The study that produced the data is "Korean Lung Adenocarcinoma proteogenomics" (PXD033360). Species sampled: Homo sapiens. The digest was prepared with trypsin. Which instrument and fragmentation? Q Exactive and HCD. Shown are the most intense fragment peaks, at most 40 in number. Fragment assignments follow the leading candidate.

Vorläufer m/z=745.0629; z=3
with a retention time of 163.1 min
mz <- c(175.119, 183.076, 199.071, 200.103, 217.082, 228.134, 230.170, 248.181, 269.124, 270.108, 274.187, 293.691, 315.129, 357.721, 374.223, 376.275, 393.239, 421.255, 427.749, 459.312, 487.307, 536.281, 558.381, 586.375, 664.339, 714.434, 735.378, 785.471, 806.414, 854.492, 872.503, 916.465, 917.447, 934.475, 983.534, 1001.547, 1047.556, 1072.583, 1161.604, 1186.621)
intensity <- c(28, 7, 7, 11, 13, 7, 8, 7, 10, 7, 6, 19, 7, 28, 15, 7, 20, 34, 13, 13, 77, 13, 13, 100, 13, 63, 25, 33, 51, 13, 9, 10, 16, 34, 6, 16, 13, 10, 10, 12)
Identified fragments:
175.119,y1
199.071,internal-SE-H2O
200.103,internal-QA
217.082,internal-SE
228.134,internal-VQ
230.170,intact tag
274.187,y2
315.129,internal-EAN
374.223,b2
421.255,y3
459.312,a3
487.307,b3
536.281,y4
558.381,a4
586.375,b4
664.339,y5
714.434,b5
735.378,y6
785.471,b6
806.414,y7
854.492,b7-H2O
872.503,b7
916.465,y8-H2O
917.447,y8-NH3
934.475,y8
983.534,b8-H2O
1001.547,b8
1047.556,y9
1072.583,b9
1161.604,y10
1186.621,b10
Ranking:
1. [TMT6plex]-GSLVQASEANLQAAQDFVR (99%)
Formula: C93[13C]4H158N27[15N]O32
Theoretical neutral mass: 2232.1701 Da
Precursor error: -1.5 ppm
Matched intensity: 85%
Cleavages seen: 17 of 18
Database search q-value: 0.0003
Organism: Homo sapiens
Observed mass: 2232.167 Da
Order taken from the database: G1-S2